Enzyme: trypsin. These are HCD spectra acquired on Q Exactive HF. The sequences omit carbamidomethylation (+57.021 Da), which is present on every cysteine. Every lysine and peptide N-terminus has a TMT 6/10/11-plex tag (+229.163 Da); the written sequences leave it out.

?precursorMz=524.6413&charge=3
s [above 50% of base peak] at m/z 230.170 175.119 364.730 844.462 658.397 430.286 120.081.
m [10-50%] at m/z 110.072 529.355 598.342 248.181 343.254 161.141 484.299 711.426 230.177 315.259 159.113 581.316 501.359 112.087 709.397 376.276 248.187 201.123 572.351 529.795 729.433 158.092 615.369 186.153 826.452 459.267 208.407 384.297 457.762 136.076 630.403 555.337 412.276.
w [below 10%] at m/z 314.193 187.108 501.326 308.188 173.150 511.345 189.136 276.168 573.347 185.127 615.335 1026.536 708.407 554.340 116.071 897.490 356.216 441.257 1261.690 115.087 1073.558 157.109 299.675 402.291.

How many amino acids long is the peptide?
12 amino acid residues.

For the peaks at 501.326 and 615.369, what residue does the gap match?
The two peaks differ by 114.043; this matches asparagine (N), residue mass 114.043.

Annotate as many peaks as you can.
[(175.12, "y1 +R"), (501.33, "y4 +GLR"), (615.37, "y5 +N"), (308.19, "y5++"), (364.73, "y6++ +I"), (457.76, "y8++ +AD"), (615.34, "y11++ +SVE"), (343.25, "b1 +L"), (430.29, "b2 +S"), (529.36, "b3 +V"), (658.40, "b4 +E"), (729.43, "b5 +A"), (844.46, "b6 +D"), (157.11, "y1-H2O"), (158.09, "y1-NH3"), (314.19, "y2-NH3"), (484.30, "y4-NH3"), (598.34, "y5-NH3"), (299.68, "y5-NH3++"), (356.22, "y6-NH3++"), (897.49, "y8-NH3"), (1026.54, "y9-NH3"), (412.28, "b2-H2O"), (511.35, "b3-H2O"), (711.43, "b5-H2O"), (826.45, "b6-H2O"), (315.26, "a1"), (402.29, "a2"), (501.36, "a3"), (630.40, "a4"), (159.11, "int SV-CO"), (187.11, "int SV"), (441.26, "int NGLR"), (112.09, "immonium R-NH3"), (230.17, "cleaved tag")]

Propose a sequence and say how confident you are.
LSVEADINGLRR - 99%

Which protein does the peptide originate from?
Keratin, type I cytoskeletal 17 (KRT17, Q04695), residues 181 to 192.